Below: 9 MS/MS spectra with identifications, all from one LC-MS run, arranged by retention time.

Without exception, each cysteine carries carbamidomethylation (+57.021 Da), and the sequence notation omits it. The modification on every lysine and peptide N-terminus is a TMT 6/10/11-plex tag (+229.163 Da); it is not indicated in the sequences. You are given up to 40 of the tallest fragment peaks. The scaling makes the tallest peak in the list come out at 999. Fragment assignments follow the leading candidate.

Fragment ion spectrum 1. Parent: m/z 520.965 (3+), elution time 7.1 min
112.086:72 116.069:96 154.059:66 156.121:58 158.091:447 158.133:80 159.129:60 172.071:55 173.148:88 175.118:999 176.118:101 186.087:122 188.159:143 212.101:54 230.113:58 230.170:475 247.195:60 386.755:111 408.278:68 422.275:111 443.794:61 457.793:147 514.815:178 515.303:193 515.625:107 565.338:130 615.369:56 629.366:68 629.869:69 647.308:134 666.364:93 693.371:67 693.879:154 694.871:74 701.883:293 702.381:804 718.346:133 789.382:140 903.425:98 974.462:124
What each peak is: 175.12 -> y1 +R, 647.31 -> y5, 718.35 -> y6 +A, 789.38 -> y7 +A, 903.43 -> y8 +N, 974.46 -> y9 +A, 386.76 -> b3^2 +KAN, 422.28 -> b4^2 +A, 457.79 -> b5^2 +A, 514.82 -> b6^2 +N, 565.34 -> b7^2 +T, 629.37 -> b8^2 +Q, 158.09 -> y1-17, 186.09 -> int AN, 212.10 -> int TQ-18, 230.11 -> int TQ, 112.09 -> imm. R-17, 230.17 -> whole tag, 629.87 -> b8^2 iso1
Likeliest peptide: KANAANTQER, 0.99
Monoisotopic mass: 1559.8785 Da
Explained intensity: 57%

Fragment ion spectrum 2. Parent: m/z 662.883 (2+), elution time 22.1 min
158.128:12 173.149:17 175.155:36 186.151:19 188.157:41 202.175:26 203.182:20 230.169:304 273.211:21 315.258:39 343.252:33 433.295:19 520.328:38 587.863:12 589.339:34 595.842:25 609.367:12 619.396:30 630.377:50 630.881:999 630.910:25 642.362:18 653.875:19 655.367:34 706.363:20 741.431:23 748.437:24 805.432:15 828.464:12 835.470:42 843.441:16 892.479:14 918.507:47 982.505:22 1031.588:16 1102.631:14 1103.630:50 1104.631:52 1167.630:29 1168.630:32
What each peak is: 433.30 -> y2 +GK, 520.33 -> y3 +S, 619.40 -> y4 +V, 748.44 -> y5 +E, 835.47 -> y6 +S, 982.51 -> y7 +M(ox), 343.25 -> b1 +L, 706.36 -> b4 +M(ox)SE, 805.43 -> b5 +V, 918.51 -> y7-64, 642.36 -> b4-64, 741.43 -> b5-64, 828.46 -> b6-64, 315.26 -> a1, 630.88 -> parent-64^2, 653.88 -> parent-18^2, 230.17 -> whole tag
Likeliest peptide: LM(ox)SEVSGK, 0.90
Monoisotopic mass: 1323.7474 Da
Explained intensity: 74%
Source protein: 60S acidic ribosomal protein P2 (HaLaN_20224, A0A699ZL16)

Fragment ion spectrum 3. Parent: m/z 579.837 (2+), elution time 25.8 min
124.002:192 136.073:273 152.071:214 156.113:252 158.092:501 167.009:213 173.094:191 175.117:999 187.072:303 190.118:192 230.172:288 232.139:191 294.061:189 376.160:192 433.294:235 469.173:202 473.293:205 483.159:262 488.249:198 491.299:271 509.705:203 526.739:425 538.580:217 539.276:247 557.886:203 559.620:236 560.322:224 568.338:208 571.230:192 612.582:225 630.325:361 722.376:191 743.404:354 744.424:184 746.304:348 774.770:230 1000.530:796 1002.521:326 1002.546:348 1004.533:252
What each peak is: 175.12 -> y1 +R, 232.14 -> y2 +G, 630.33 -> b4, 743.40 -> b5 +I, 158.09 -> y1-17, 230.17 -> whole tag
Likeliest peptide: DEGVILAGR, 0.95
Monoisotopic mass: 1157.6607 Da
Explained intensity: 24%
Source protein: Large ribosomal subunit protein uL4c (HaLaN_15888, A0A699Z8M5)

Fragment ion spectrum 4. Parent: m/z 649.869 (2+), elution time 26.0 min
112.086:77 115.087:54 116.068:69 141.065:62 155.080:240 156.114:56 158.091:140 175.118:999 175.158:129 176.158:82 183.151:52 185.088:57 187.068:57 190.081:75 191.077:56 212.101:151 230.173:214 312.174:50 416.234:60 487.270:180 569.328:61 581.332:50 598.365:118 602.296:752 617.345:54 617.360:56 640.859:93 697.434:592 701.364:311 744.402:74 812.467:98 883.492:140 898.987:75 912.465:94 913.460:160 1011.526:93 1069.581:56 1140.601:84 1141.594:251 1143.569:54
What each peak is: 175.12 -> y1 +R, 598.37 -> y6, 697.43 -> y7 +V, 812.47 -> y8 +D, 883.49 -> y9 +A, 416.23 -> b2 +GE, 487.27 -> b3 +A, 602.30 -> b4 +D, 701.36 -> b5 +V, 912.47 -> b8 +PGG, 1011.53 -> b9 +V, 158.09 -> y1-17, 581.33 -> y6-17, 640.86 -> parent-18^2, 155.08 -> int PG, 212.10 -> int PGG, 112.09 -> imm. R-17
Likeliest peptide: GEADVPGGVLR, 0.99
Monoisotopic mass: 1297.7193 Da
Explained intensity: 68%

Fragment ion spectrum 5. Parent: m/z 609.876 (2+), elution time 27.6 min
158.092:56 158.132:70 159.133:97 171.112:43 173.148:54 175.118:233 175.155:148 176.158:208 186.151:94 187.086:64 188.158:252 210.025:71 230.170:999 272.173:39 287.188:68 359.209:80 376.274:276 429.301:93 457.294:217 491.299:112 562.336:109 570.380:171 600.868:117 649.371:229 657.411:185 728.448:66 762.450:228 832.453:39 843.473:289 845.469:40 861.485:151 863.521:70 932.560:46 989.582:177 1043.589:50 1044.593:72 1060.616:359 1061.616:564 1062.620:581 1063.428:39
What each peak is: 376.27 -> y1 +K, 491.30 -> y2 +D, 562.34 -> y3 +A, 649.37 -> y4 +S, 762.45 -> y5 +L, 932.56 -> y7 +GI, 287.19 -> b1 +G, 457.29 -> b3 +GI, 570.38 -> b4 +L, 657.41 -> b5 +S, 728.45 -> b6 +A, 843.47 -> b7 +D, 429.30 -> a3, 600.87 -> parent-18^2, 230.17 -> whole tag
Likeliest peptide: GGILSADK, 0.99
Monoisotopic mass: 1217.7385 Da
Explained intensity: 47%
Source protein: Starch synthase, chloroplastic/amyloplastic (HaLaN_12479, A0A699ZA62)

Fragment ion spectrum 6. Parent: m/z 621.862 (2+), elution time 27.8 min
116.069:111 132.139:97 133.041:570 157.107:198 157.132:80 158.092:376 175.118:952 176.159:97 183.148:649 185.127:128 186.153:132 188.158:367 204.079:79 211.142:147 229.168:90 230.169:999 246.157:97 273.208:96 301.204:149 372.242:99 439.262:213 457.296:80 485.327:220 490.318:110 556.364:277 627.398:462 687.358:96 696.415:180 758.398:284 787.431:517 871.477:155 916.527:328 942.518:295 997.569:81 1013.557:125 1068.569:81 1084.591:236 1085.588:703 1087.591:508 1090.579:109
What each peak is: 175.12 -> y1 +R, 246.16 -> y2 +A, 687.36 -> y6, 758.40 -> y7 +A, 871.48 -> y8 +L, 942.52 -> y9 +A, 301.20 -> b1 +A, 372.24 -> b2 +A, 485.33 -> b3 +L, 556.36 -> b4 +A, 627.40 -> b5 +A, 787.43 -> b6 +C, 997.57 -> b8 +PL, 157.11 -> y1-18, 158.09 -> y1-17, 439.26 -> y4-17, 273.21 -> a1, 157.13 -> int AL-28, 183.15 -> int PL-28, 185.13 -> int AL, 211.14 -> int PL, 133.04 -> imm. C(cam), 230.17 -> whole tag
Likeliest peptide: AALAACPLAR, 0.99
Monoisotopic mass: 1241.7117 Da
Explained intensity: 68%

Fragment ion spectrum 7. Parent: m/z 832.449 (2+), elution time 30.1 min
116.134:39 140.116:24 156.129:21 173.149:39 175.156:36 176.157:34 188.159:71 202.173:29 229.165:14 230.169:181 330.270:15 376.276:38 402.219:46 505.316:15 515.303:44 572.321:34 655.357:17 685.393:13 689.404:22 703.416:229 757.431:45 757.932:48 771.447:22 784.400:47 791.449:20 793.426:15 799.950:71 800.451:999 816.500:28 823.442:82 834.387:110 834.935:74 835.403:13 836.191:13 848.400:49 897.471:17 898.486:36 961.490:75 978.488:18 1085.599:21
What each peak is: 376.28 -> y1 +K, 505.32 -> y2 +E, 703.42 -> y4 +PT, 816.50 -> y5 +I, 402.22 -> b2 +GD, 515.30 -> b3 +L, 572.32 -> b4 +G, 848.40 -> b6 +M(ox)E, 961.49 -> b7 +I, 1085.60 -> y8-64, 655.36 -> b5-64, 784.40 -> b6-64, 800.45 -> parent-64^2, 823.44 -> parent-18^2, 230.17 -> whole tag
Likeliest peptide: GDLGM(ox)EIPTEK, 0.99
Monoisotopic mass: 1662.8904 Da
Explained intensity: 69%

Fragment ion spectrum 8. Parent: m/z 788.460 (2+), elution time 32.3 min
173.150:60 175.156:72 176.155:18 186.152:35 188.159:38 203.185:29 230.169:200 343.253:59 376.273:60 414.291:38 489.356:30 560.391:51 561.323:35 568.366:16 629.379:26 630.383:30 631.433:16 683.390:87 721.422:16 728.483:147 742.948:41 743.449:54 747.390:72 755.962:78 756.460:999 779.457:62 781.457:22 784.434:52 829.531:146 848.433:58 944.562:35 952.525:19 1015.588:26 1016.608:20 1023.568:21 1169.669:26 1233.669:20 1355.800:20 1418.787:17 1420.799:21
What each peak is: 376.27 -> y1 +K, 489.36 -> y2 +L, 560.39 -> y3 +A, 631.43 -> y4 +A, 728.48 -> y5 +P, 829.53 -> y6 +T, 944.56 -> y7 +D, 1015.59 -> y8 +A, 1233.67 -> y10 +AM(ox), 343.25 -> b1 +L, 414.29 -> b2 +A, 561.32 -> b3 +M(ox), 747.39 -> b5 +AD, 848.43 -> b6 +T, 1169.67 -> y10-64, 568.37 -> b4-64, 683.39 -> b5-64, 784.43 -> b6-64, 952.53 -> b8-64, 1023.57 -> b9-64, 756.46 -> parent-64^2, 779.46 -> parent-18^2, 230.17 -> whole tag
Likeliest peptide: LAM(ox)ADTPAALK, 0.99
Monoisotopic mass: 1574.9108 Da
Explained intensity: 79%
Source protein: Glycosyltransferase-like protein LARGE2 (HaLaN_29145, A0A6A0AE02)

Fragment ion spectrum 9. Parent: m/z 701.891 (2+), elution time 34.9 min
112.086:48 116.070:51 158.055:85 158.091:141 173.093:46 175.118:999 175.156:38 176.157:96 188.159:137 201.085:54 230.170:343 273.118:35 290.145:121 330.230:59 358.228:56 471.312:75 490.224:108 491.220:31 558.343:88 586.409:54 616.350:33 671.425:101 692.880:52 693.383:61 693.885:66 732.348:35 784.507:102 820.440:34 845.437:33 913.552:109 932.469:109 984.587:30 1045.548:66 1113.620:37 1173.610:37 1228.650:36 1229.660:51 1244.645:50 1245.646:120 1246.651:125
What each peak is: 175.12 -> y1 +R, 290.15 -> y2 +D, 490.22 -> y4 +AE, 732.35 -> y6 +LE, 845.44 -> y7 +L, 932.47 -> y8 +S, 1045.55 -> y9 +L, 358.23 -> b1 +Q, 471.31 -> b2 +L, 558.34 -> b3 +S, 671.43 -> b4 +L, 784.51 -> b5 +L, 913.55 -> b6 +E, 984.59 -> b7 +A, 1113.62 -> b8 +E, 1228.65 -> b9 +D, 158.09 -> y1-17, 273.12 -> y2-17, 330.23 -> a1, 692.88 -> parent-18^2, 693.38 -> parent-17^2, 173.09 -> int EA-28, 201.09 -> int EA, 112.09 -> imm. R-17, 230.17 -> whole tag, 693.89 -> parent-17^2 iso1, 1229.66 -> b9 iso1
Likeliest peptide: QLSLLEAEDR, 0.99
Monoisotopic mass: 1401.7666 Da
Explained intensity: 77%

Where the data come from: The study profiles the proteins of extracellular vesicles isolated from the culture medium of the microalga Haematococcus pluvialis at three growth stages (green vegetative motile, green nonmotile, red nonmotile cyst), grown under high light and sodium acetate stress. Two biological replicates per stage were TMT-labelled, pooled, and fractionated by HPLC before LC-MS/MS. Experimental condition: organism: Haematococcus pluvialis; material: extracellular vesicles from culture medium; treatment: high light (350 µmol/m2/s) and sodium acetate (45 mM) stress; extract: exosome protein extraction kit, tryptic peptides; method: TMT labelling, HPLC fractionation, LC-MS/MS. The enzyme used for digestion was trypsin.